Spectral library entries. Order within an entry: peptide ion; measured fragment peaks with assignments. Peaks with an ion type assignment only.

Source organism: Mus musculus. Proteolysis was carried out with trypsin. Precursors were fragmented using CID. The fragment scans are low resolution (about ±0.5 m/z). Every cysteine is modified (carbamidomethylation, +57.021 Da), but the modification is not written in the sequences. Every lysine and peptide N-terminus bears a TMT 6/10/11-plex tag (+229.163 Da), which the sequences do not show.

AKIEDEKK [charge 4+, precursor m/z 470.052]
376.3, int 0.12 "y1"
432.0, int 1.00 "y3++"
451.0, int 0.12 "b4++"
489.5, int 0.12 "y4++"
508.5, int 0.94 "b5++"
572.9, int 0.10 "b6++"
610.4, int 0.10 "y6++"
How sure: almost certain

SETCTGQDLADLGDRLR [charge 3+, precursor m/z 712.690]
222.7, int 0.12 "y3++"
288.2, int 0.03 "y2"
365.4, int 1.00 "y6++"
446.2, int 0.04 "b2"
514.9, int 0.65 "y9++"
547.2, int 0.04 "b3"
555.0, int 0.10 "b8++"
572.3, int 0.05 "y10++"
599.2, int 0.09 "y5-NH3"
616.3, int 0.04 "y5"
704.4, int 0.03 "b11++"
707.0, int 0.36 "precursor-H2O+++"
808.4, int 0.06 "b5"
809.4, int 0.03 "b5 M+1"
827.4, int 0.06 "y7-NH3"
828.4, int 0.04 "y7-NH3 M+1"
846.0, int 0.14 "y15++"
865.3, int 0.03 "b6"
925.1, int 0.11 "b15++"
981.9, int 0.23 "b16++"
993.3, int 0.03 "b7"
1108.4, int 0.22 "b8"
1109.4, int 0.14 "b8 M+1"
1407.6, int 0.16 "b11"
1692.7, int 0.08 "b14"
1693.6, int 0.10 "b14 M+1"
How sure: almost certain

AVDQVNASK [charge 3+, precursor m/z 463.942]
324.7, int 0.32 "y4++"
371.8, int 0.36 "b5++"
374.2, int 0.04 "y5++"
376.1, int 0.31 "y1"
377.1, int 0.04 "y1 M+1"
400.2, int 0.03 "b2"
428.8, int 0.60 "b6++"
458.0, int 1.00 "precursor-H2O+++"
507.8, int 0.31 "b8++"
515.2, int 0.06 "b3"
534.1, int 0.13 "y3"
535.2, int 0.03 "y3 M+1"
643.2, int 0.20 "b4"
644.1, int 0.07 "b4 M+1"
648.2, int 0.13 "y4"
649.2, int 0.02 "y4 M+1"
742.3, int 0.22 "b5"
743.3, int 0.06 "b5 M+1"
How sure: almost certain